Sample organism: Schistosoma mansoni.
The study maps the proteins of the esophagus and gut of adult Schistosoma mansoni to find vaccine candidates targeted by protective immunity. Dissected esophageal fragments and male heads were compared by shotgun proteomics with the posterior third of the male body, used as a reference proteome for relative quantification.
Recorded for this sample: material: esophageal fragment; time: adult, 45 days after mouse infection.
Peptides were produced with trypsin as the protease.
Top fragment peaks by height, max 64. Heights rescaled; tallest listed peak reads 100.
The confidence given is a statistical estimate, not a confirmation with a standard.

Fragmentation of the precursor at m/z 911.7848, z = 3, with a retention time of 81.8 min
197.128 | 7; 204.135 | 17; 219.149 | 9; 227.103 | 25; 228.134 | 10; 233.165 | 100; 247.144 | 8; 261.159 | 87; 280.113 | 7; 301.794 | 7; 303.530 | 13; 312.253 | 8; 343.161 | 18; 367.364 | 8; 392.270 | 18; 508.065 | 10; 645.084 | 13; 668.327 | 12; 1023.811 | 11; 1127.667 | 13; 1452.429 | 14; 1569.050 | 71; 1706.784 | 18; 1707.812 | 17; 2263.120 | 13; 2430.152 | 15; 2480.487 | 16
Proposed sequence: IFVGGIDPEVTEDQIREYFSSFGK
Probability: 60%
Other possibilities: something unlisted 40%
Measured neutral mass: 2732.333 Da
Marked peaks: 204.135 is y2 | 1706.784 is y14 | 261.159 is b2 | 233.165 is a2 | 228.134 is internal GGI | 343.161 is internal GGID